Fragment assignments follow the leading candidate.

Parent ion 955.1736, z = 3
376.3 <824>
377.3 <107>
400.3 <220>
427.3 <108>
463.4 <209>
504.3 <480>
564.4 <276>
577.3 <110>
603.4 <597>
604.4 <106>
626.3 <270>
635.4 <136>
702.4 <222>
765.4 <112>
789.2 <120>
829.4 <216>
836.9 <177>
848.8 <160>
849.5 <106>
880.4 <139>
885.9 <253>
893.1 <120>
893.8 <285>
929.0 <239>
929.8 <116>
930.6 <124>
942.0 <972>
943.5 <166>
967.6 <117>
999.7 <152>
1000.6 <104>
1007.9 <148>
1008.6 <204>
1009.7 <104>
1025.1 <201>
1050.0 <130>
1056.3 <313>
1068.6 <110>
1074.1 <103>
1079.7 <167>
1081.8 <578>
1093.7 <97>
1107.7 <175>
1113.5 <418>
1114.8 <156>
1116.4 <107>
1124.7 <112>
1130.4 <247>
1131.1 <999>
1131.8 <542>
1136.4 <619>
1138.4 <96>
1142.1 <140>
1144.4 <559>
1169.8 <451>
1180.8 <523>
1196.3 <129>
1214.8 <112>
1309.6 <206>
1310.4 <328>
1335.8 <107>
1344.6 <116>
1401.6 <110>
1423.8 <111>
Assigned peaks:
| m/z | ion |
|---|---|
| 376.3 | y1 +K(+229.16) |
| 504.3 | y2 +Q |
| 603.4 | y3 +V |
| 702.4 | y4 +V |
| 930.6 | y6 +DL |
| 1093.7 | y7 +Y |
| 400.3 | b2 +(+229.16)-AV |
| 626.3 | b4 +PE |
| 1068.6 | b8 |
| 829.4 | b13 2+ |
| 885.9 | b14 2+ +L |
| 967.6 | b15 2+ +Y |
| 1025.1 | b16 2+ +D |
| 1081.8 | b17 2+ +L |
| 1131.1 | b18 2+ +V |
| 1180.8 | b19 2+ +V |
| 1335.8 | y9-H2O |
| 377.3 | y1 iso1 |
| 604.4 | y3 iso1 |
Top candidate: (+229.16)-AVPEPSEETPDEFLYDLVVQK(+229.16), high, 99%
Elemental formula: C125[13C]8H205N25[15N]2O42; Theoretical neutral mass: 2862.4945 Da; Error: +1.6 ppm; Intensity explained: 39%; Bonds covered: 11 of 20; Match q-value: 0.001; Protein match: VID27 cytoplasmic protein (PAPYR_9434, A0ABQ8UDZ0); Location: 502-522

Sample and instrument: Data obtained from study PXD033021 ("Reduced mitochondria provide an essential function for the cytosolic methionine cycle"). Sample organism: Paratrimastix pyriformis. Experimental condition: material: cells; tmt channels: differential centrifugation subcellular fractions (LOPIT). Digestion of the proteins employed trypsin. Measured on Orbitrap Fusion (CID). Expect fragment mass errors of up to 0.5 m/z.